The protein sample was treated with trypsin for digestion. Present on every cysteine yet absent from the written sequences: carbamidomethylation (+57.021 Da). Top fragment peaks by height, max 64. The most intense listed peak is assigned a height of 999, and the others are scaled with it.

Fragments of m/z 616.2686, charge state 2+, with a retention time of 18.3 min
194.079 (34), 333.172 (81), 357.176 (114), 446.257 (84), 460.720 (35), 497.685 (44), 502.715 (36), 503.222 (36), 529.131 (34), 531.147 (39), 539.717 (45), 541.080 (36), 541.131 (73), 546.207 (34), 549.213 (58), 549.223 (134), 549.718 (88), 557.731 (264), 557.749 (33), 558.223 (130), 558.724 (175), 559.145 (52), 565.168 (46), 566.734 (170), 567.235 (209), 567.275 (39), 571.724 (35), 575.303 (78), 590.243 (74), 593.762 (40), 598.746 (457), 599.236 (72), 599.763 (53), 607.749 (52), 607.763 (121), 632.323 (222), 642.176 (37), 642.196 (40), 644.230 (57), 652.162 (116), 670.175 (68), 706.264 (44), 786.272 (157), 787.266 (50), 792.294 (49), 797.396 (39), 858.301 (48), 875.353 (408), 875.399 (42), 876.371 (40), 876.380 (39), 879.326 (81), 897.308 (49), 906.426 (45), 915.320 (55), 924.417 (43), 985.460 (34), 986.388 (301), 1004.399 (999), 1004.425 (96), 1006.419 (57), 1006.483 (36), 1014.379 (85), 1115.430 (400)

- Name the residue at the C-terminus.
  K, that is, lysine.

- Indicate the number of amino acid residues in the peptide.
  It has 10 residues.

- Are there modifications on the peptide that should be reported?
  Yes, the peptide has phosphorylation on Y4.

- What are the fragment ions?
  333.172 is y(3), 357.176 is b(3), 446.257 is y(4), 557.731 is y(9)-H2O^2+, 558.223 is y(9)-NH3^2+, 558.724 is y(9)-NH3^2+ M+1, 559.145 is int(EY(ph)GE), 566.734 is y(9)^2+, 567.235 is y(9)^2+ M+1, 567.275 is p-H3PO4^2+, 575.303 is y(5), 607.749 is p-NH3^2+, 632.323 is y(6), 786.272 is b(6), 875.353 is y(7), 986.388 is y(8)-H2O, 1004.399 is y(8), 1014.379 is b(8), 1115.430 is y(9)-NH3

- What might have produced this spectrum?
  #1 VQEY(ph)GELDAK (0.99)

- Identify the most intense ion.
  Identity of m/z 1004.399: y(8) - the last 8 residues (EYGELDAK), charge 1+.

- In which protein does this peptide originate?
  Protein SDA1 homolog (SDAD1, Q9NVU7), residues 464 to 473.